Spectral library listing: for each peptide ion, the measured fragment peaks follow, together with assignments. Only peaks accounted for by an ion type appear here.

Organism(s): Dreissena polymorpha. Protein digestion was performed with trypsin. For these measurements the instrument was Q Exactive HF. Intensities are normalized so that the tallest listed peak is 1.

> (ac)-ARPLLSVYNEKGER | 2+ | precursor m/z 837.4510
136.0752=0.04 (immonium Y)
157.1078=0.05 (y(1)-H2O)
175.1189=0.68 (y(1))
183.1484=0.08 (int. PL-CO)
211.1437=0.15 (int. PL)
242.1605=0.25 (a(2))
270.1559=0.95 (b(2))
350.1816=0.20 (b(3)-NH3)
444.2080=0.05 (int. EKGE)
463.2616=0.14 (b(4)-NH3)
489.2802=0.39 (y(4))
541.2767=0.04 (y(9)++)
593.3727=0.05 (b(5))
702.8774=0.06 (y(12)++)
715.3396=0.05 (y(6)-NH3)
772.4102=0.06 (y(13)-NH3++)
779.4850=0.06 (b(7))
828.4515=0.25 (parent-H2O++)
828.9396=0.93 (parent-NH3++)
895.4317=0.14 (y(7))
914.5472=0.05 (a(8))
942.5422=0.06 (b(8))
994.4875=0.07 (y(8))
1056.5759=0.08 (b(9))
1081.5253=0.40 (y(9))
1185.6244=0.33 (b(10))
1194.5981=0.07 (y(10))
1404.7468=1.00 (y(12))
1499.7939=0.25 (b(13))
Probability: 0.99

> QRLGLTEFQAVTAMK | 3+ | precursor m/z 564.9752
120.0810=1.00 (immonium F)
129.1024=0.77 (y(1)-H2O)
130.0865=0.18 (y(1)-NH3)
147.1128=0.32 (y(1))
268.1407=0.07 (b(2)-NH3)
278.1526=0.12 (y(2))
349.1908=0.08 (y(3))
450.2399=0.20 (y(4))
455.2719=0.07 (b(4))
540.3629=0.07 (a(5))
549.3047=0.13 (y(5))
568.3564=0.12 (b(5))
620.3450=0.28 (y(6))
651.3940=0.08 (b(6)-H2O)
669.4039=0.11 (b(6))
731.3746=0.09 (y(7)-NH3)
748.3986=0.09 (y(7))
770.4521=0.15 (a(7))
798.4456=0.35 (b(7))
Probability: 0.99

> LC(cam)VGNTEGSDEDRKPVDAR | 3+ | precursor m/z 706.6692
175.1188=0.17 (y(1))
246.1273=0.11 (a(2))
246.1555=1.00 (y(2))
274.1219=0.32 (b(2))
421.2553=0.06 (y(7)++)
543.2880=0.07 (y(9)++)
557.3049=0.06 (y(5))
672.8257=0.11 (y(12)++)
685.4006=0.03 (y(6))
728.3441=0.02 (y(13)-H2O++)
737.3430=0.03 (y(13)++)
737.8506=0.03 (y(13)++ iso1)
787.8719=0.08 (y(14)++)
864.4050=0.03 (y(16)-H2O++)
864.8915=0.04 (y(16)-NH3++)
873.4062=0.30 (y(16)++)
914.4264=0.04 (y(17)-NH3++)
922.9406=0.28 (y(17)++)
1002.9557=0.03 (y(18)++)
Probability: 0.99

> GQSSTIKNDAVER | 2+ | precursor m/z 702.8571
169.0612=0.16 (b(2)-NH3)
175.1191=0.42 (y(1))
186.0875=0.58 (b(2))
273.1176=0.20 (b(3))
287.1360=0.11 (y(2)-NH3)
474.2665=0.53 (y(4))
610.3175=0.16 (y(11)++)
693.8496=0.12 (parent-H2O++)
831.4251=1.00 (y(7))
944.5058=0.37 (y(8))
1045.5626=0.17 (y(9))
1132.6036=0.12 (y(10))
1219.6255=0.42 (y(11))
Probability: 0.99